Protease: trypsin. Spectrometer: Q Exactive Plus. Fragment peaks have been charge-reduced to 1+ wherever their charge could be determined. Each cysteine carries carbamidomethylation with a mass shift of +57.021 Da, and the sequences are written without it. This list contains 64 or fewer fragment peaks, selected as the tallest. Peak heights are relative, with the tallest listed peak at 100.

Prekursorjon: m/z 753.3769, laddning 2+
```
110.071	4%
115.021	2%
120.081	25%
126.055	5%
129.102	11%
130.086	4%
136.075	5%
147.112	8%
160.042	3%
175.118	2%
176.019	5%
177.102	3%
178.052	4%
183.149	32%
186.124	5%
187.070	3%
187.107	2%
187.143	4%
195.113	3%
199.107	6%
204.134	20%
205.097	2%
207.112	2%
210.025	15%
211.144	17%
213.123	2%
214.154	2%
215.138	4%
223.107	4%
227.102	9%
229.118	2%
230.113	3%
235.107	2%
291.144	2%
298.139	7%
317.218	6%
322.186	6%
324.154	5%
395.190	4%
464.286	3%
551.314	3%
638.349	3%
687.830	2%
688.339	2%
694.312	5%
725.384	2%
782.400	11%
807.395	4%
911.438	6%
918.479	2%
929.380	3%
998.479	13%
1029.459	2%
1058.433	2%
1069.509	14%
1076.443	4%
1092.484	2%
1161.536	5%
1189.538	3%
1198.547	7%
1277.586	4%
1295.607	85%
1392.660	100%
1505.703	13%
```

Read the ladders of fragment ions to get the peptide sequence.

For the precursor at m/z 753.3769 in charge state 2+, the neutral mass is 1504.739 Da.

y series, reading in from the C-terminus, initial value water plus a proton (19.018):
y1 147.112: +128.094 = K
y2 204.134: +57.022 = G
y3 317.218: +113.084 = L/I
y4 464.286: +147.068 = F
y5 551.314: +87.028 = S
y6 638.349: +87.035 = S
y7 725.384: +87.035 = S
y8 782.400: +57.016 = G
y9 911.438: +129.038 = E
y10 998.479: +87.041 = S
y11 1069.509: +71.030 = A
y12 1198.547: +129.038 = E
y13 1295.607: +97.060 = P
y14 1392.660: +97.053 = P
Subtracting the last y ion from MH+: 113.09 = L/I

Stepping through the b ions from the N-terminus, beginning from a proton (1.007):
b2 211.144: +210.137 = a mass that would fit L/I + P
b(n) 1189.538: +978.394 = a stretch of undetermined residues
From: last b ion; to: whole peptide (MH+ - H2O); difference: 298.20 = a stretch of undetermined residues

For the matched peptide, LPPEASEGSSSFLGK, the calculated mass is 1504.741 Da. Note that the steps do not separate L from I.

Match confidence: 0.99
Assigned peaks: 147.11 = y1; 204.13 = y2; 317.22 = y3; 464.29 = y4; 551.31 = y5; 638.35 = y6; 725.38 = y7; 782.40 = y8; 911.44 = y9; 998.48 = y10; 1069.51 = y11; 1198.55 = y12; 1295.61 = y13; 1392.66 = y14; 211.14 = b2; 1189.54 = b12; 129.10 = y1-H2O; 130.09 = y1-NH3; 186.12 = y2-H2O; 187.11 = y2-NH3; 1277.59 = y13-H2O; 687.83 = y14-H2O++; 183.15 = a2; 1161.54 = a12; 187.07 = int(EG); 195.11 = int(PP); 199.11 = int(PE-CO); 207.11 = int(SF-CO); 227.10 = int(PE); 235.11 = int(SF); 298.14 = int(PEA); 324.15 = int(PPE); 395.19 = int(PPEA); 120.08 = F immonium